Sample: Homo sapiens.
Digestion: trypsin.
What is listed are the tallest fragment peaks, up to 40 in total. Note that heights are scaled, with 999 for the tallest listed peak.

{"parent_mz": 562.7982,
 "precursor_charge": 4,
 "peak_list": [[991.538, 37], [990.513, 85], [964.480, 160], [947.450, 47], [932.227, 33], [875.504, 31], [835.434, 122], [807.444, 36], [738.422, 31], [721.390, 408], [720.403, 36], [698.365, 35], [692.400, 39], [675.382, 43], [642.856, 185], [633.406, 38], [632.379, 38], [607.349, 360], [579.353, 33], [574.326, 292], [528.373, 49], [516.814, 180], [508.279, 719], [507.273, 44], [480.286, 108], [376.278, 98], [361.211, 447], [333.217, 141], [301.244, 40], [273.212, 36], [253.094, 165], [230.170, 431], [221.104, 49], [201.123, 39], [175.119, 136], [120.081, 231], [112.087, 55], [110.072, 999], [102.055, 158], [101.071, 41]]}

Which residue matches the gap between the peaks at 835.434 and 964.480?
The spacing comes out at 129.046. That corresponds to glutamate (E), residue mass 129.043.

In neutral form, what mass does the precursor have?
Using (m/z − 1.00728) × 4, the mass is 2247.164 Da.

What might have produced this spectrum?
(+229.16)-MFVNNEHDLQVC(+57.02)K(+229.16)R
ID confidence: 99%
Other candidates: n/a

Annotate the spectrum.
Q immonium = 101.071, E immonium = 102.055, H immonium = 110.072, R-NH3 immonium = 112.087, F immonium = 120.081, y1 = 175.119, whole tag = 230.170, internal-HD = 253.094, a1 = 333.217, b1 = 361.211, a2 = 480.286, b2 = 508.279, y6++ = 516.814, y7++ = 574.326, a3 = 579.353, b3 = 607.349, y8++ = 642.856, y3-NH3 = 675.382, b4 = 721.390, a5 = 807.444, b5 = 835.434, b6-NH3 = 947.450, b6 = 964.480

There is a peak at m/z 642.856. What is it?
The ion at m/z 642.856 is y8++, corresponding to the last 8 residues (HDLQVCKR), charge 2+.

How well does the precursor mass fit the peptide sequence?
The calculated m/z equals 562.7987; accordingly, the error equals -0.9 ppm.

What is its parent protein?
AP2-associated protein kinase 1 (AAK1, Q2M2I8), residues 76 to 89.

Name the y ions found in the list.
y1, y6, y7 and y8.